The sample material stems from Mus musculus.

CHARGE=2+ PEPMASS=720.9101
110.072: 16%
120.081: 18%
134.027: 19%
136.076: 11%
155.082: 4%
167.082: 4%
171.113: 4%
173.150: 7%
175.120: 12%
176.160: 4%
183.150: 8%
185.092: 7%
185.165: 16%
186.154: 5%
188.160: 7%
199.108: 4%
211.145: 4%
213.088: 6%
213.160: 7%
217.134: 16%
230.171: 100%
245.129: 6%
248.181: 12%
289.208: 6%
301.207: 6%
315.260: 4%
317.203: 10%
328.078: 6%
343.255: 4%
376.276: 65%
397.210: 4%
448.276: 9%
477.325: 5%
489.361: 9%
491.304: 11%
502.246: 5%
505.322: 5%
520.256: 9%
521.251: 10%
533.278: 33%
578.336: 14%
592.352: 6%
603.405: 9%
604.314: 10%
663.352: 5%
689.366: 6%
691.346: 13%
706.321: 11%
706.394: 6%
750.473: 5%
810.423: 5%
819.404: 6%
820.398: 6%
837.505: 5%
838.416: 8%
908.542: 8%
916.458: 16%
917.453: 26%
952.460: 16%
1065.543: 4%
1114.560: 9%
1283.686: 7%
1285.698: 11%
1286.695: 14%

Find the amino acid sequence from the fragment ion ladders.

The precursor has m/z 720.9101 and charge 2+, which gives a neutral mass of 1439.806 Da.

Series: y; read from: C-terminus; start: water plus a proton (19.018):
y1 376.276: +357.258 = K(+229.16)
y2 489.361: +113.085 = L/I
y3 603.405: +114.044 = N
y4 750.473: +147.068 = F
y5 837.505: +87.032 = S
y6 908.542: +71.037 = A
Remainder from the last y ion to MH+: 532.27 = an unread stretch

Beginning at a proton (1.007), read the b ions from the N-terminus:
b1 317.203: +316.196 = S with the terminal +229.16
b3 533.278: +216.075 = a mass that would fit D + T, or E + S
b4 604.314: +71.036 = A
b5 691.346: +87.032 = S
b6 838.416: +147.070 = F
b7 952.460: +114.044 = N
b8 1065.543: +113.083 = L/I
Remaining mass between the last b ion and MH+ - H2O: 357.26 = K(+229.16)

Sequence with mass gaps: (+229.16)-S{216.075}ASFNLK(+229.16). L stands for leucine or isoleucine, which have the same mass.

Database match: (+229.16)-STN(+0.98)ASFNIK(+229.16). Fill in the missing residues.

TN(+0.98) weighs 216.075, for the gap of 216.075.
Total: 1439.803 Da calculated, 1439.806 Da from the precursor.

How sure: confident
Ions assigned: F immonium = 120.081, cleaved tag = 230.171, a1 = 289.208, b1 = 317.203, y1 = 376.276, y2 = 489.361, b3 = 533.278, y3 = 603.405, b4 = 604.314, a5 = 663.352, b5 = 691.346, y4 = 750.473, a6 = 810.423, y5 = 837.505, b6 = 838.416, y6 = 908.542, b7 = 952.460, b8 = 1065.543